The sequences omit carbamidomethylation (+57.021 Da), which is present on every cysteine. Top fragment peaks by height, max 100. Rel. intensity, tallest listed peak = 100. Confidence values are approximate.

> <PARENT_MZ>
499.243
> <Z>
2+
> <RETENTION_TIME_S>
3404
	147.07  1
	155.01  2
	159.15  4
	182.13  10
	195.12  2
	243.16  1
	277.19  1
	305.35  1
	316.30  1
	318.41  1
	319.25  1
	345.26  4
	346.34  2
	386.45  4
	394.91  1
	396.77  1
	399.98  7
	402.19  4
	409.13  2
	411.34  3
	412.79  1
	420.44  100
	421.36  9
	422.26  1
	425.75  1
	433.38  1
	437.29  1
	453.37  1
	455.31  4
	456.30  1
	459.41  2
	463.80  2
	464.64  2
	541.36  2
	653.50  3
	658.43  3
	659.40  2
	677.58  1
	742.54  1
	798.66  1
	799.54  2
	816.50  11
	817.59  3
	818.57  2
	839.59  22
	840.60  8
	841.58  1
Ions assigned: 159.15: b2, 182.13: y1, 345.26: y2, 420.44: y6++, 463.80: y7++, 653.50: b6, 816.50: b7, 817.59: b7 isotope, 839.59: y6, 840.60: y6 isotope
Candidates:
1) ASPFHIYY | 98%
Modifications: none | Share of listed intensity explained: 69% | Cleavages seen: 4 of 7 | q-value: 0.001

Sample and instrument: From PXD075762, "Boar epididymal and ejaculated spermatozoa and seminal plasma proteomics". The sample analysed here came from Sus scrofa domesticus. Recorded for this sample: strain: Pietrain; material: ejaculated spermatozoa; health: mature fertile; fraction: gel band 17; extract: SDS extraction, SDS-PAGE in-gel tryptic digest. Digestion of the proteins employed trypsin. The spectra come from LTQ Orbitrap Velos, and fragmentation was by CID. The fragment scans are low resolution (about ±0.5 m/z).